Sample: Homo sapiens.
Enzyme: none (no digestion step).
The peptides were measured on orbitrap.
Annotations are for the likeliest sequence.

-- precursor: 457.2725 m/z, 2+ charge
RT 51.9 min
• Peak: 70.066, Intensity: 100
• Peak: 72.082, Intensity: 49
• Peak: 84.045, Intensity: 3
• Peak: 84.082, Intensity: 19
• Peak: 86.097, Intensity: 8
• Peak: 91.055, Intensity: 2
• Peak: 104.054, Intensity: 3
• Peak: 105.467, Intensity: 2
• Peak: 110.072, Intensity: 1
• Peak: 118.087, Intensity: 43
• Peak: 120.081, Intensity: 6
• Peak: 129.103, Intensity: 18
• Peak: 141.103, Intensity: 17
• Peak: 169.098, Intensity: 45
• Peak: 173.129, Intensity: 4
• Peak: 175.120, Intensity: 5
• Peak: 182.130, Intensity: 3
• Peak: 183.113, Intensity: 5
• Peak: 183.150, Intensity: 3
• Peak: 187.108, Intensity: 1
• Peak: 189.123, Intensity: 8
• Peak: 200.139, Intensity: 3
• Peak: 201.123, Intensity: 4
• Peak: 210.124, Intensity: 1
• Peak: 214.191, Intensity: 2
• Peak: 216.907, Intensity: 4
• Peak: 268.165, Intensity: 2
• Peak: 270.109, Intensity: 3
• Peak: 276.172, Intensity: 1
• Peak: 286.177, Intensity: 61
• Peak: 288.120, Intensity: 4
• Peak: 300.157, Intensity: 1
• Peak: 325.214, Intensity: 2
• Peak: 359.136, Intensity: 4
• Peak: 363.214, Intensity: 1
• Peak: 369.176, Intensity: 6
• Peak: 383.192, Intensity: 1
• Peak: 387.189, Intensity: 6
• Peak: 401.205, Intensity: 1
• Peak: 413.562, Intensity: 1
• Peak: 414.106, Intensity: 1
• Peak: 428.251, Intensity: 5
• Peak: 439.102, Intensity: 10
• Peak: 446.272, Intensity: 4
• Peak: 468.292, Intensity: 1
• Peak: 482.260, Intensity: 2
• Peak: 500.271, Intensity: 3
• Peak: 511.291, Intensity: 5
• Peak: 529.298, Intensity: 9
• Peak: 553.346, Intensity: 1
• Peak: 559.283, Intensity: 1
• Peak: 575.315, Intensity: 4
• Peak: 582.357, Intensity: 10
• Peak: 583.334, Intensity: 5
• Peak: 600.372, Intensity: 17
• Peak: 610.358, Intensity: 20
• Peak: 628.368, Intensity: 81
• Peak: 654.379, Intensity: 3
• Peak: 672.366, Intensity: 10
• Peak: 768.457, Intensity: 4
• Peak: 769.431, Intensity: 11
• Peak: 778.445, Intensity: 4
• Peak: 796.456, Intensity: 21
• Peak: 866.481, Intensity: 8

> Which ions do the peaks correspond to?
70.066 imm P; 72.082 imm V; 84.045 imm E-18; 84.082 imm K-17; 86.097 imm L/I; 118.087 y(1); 141.103 int(PA-28); 169.098 int(PA); 173.129 int(TV-28); 183.113 int(TV-18); 189.123 y(2); 201.123 int(TV); 214.191 a(2); 268.165 y(3)-18; 270.109 int(GET-18); 286.177 y(3); 288.120 int(GET); 300.157 int(LGE); 363.214 b(7)^2; 387.189 int(GETV); 401.205 int(LGET); 428.251 b(4); 511.291 b(5)-18; 529.298 b(5); 600.372 a(6); 610.358 b(6)-18; 628.368 b(6); 778.445 b(8)-18; 796.456 b(8)

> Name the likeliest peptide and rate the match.
KLGETVPAV
Reliability: 0.99

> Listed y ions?
y1, y2 and y3.